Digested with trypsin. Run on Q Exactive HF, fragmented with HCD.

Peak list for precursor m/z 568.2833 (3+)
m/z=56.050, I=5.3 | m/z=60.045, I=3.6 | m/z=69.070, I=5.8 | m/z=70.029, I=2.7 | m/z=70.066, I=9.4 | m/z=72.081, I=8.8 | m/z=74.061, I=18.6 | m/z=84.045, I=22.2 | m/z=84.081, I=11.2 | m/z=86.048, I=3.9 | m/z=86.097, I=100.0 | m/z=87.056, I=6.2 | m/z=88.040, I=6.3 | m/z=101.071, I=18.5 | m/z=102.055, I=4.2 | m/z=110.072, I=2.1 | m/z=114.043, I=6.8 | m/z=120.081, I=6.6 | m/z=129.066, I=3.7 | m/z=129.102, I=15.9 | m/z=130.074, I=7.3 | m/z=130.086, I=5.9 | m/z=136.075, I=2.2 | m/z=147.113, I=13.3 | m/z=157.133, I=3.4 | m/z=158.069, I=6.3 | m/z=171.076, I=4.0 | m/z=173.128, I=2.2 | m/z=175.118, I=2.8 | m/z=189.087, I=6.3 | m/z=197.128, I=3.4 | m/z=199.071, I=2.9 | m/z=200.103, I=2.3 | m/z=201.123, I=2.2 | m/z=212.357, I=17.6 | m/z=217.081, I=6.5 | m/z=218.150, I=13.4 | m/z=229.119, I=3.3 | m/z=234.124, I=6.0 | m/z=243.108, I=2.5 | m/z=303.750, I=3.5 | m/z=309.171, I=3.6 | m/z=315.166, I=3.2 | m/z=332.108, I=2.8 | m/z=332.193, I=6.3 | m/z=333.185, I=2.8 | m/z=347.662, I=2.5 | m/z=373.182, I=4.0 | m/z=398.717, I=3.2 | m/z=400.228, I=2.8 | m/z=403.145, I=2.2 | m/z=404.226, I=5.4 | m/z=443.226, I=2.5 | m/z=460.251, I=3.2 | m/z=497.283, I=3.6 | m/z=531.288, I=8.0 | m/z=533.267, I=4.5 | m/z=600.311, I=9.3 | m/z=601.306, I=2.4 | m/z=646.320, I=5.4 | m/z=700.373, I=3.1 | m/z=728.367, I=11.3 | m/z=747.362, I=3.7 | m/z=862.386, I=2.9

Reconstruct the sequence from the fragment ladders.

The precursor has m/z 568.2833 and charge 3+, which gives a neutral mass of 1701.828 Da.

We read the y series from the C-terminus, starting from water plus a proton (19.018):
y1 147.113: +128.095 = K
y2 218.150: +71.037 = A
y3 332.193: +114.043 = N
y4 460.251: +128.058 = Q
y5 531.288: +71.037 = A
y6 646.320: +115.032 = D
y7 747.362: +101.042 = T
y8 862.386: +115.024 = D
The gap from the last y ion to the whole peptide (MH+) is 840.45, which corresponds to unidentified residues

With a proton (1.007) as the starting point, the b ladder from the N-terminus reads:
b2 217.081: +216.074 = a gap, perhaps C + L/I, or D + T, or E + S
b3 373.182: +156.101 = R
b5 600.311: +227.129 = a gap, perhaps A + R, or L/I + N, or Q + V
b6 728.367: +128.056 = Q

Given the precursor mass, the b ion at 728.367 and the y ion at 862.386 break bonds that are 113.09 apart: L/I

Together the steps give [216.074]R[227.129]QLDTDAQNAK, with each open stretch written as its mass. Each L may be isoleucine.

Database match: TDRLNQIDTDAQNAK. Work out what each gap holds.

Gap 216.074 -> TD (216.075)
Gap 227.129 -> LN (227.127)
Its calculated mass is 1701.828 Da, and the precursor gives 1701.828.

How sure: almost certain, 99%
Peaks accounted for: 147.113 (y1); 74.061 (y1++); 218.150 (y2); 332.193 (y3); 460.251 (y4); 531.288 (y5); 646.320 (y6); 747.362 (y7); 862.386 (y8); 217.081 (b2); 373.182 (b3); 600.311 (b5); 728.367 (b6); 129.102 (y1-H2O); 130.086 (y1-NH3); 201.123 (y2-NH3); 315.166 (y3-NH3); 443.226 (y4-NH3); 199.071 (b2-H2O); 189.087 (a2); 700.373 (a6); 200.103 (internal AQ); 229.119 (internal ID); 243.108 (internal NQ); 332.108 (internal DTD); 403.145 (internal DTDA); 84.045 (Imm-Q-NH3); 84.081 (Imm-K-NH3); 86.097 (Imm-L/I); 87.056 (Imm-N); 88.040 (Imm-D); 101.071 (Imm-Q)